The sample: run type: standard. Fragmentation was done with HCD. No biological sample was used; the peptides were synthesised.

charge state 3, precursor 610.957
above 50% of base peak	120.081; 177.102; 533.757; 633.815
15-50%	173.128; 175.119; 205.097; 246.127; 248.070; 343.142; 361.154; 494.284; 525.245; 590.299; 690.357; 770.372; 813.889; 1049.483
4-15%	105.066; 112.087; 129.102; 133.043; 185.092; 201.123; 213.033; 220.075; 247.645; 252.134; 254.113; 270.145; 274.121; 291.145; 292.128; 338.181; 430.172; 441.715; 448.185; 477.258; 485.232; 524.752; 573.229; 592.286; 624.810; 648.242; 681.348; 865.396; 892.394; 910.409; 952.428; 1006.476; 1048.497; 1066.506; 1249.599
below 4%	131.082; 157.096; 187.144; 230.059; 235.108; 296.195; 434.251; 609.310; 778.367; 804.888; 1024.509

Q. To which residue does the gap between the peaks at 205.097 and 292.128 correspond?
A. With a residue mass of 87.032, serine (S) matches the gap of 87.031.

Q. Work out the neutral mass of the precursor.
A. 1829.849 Da [(m/z − 1.00728) × 3].

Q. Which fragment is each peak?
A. y1 +R 175.119, y3 +YR 494.284, y3++ 247.645, y4 +D 609.310, y6++ +SW 441.715, y7++ +S 485.232, y8 +P 1066.506, y8++ 533.757, y9++ +L 590.299, y10++ +S 633.815, y11++ +L 690.357, y12++ +C(cam) 770.372, y13++ +S 813.889, b2 +GF 205.097, b3 +S 292.128, y3-NH3 477.258, y4-NH3 592.286, y5-NH3 778.367, y6-NH3 865.396, y7-NH3 952.428, y8-H2O 1048.497, y8-NH3 1049.483, y8-H2O++ 524.752, y8-NH3++ 525.245, y10-NH3 1249.599, y10-H2O++ 624.810, y11-H2O++ 681.348, y13-H2O++ 804.888, b3-H2O 274.121, a2 177.102, internal PS-CO 157.096, internal LS-CO 173.128, internal PS 185.092, internal LS 201.123, internal SC(cam)-CO 220.075, internal SC(cam)-H2O 230.059, internal FS 235.108, internal SC(cam) 248.070, internal SC(cam)L-H2O 343.142, internal SC(cam)L 361.154, internal SC(cam)LS 448.185, internal PSSWD 573.229, imm(R-NH3) 112.087, imm(F) 120.081, imm(C(cam)) 133.043

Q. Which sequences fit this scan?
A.
* GFSC(cam)LSLPSSWDYRR: 0.99

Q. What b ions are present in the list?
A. b2 and b3.

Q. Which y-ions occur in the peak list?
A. y1, y3, y4, y6, y7, y8, y9, y10, y11, y12 and y13.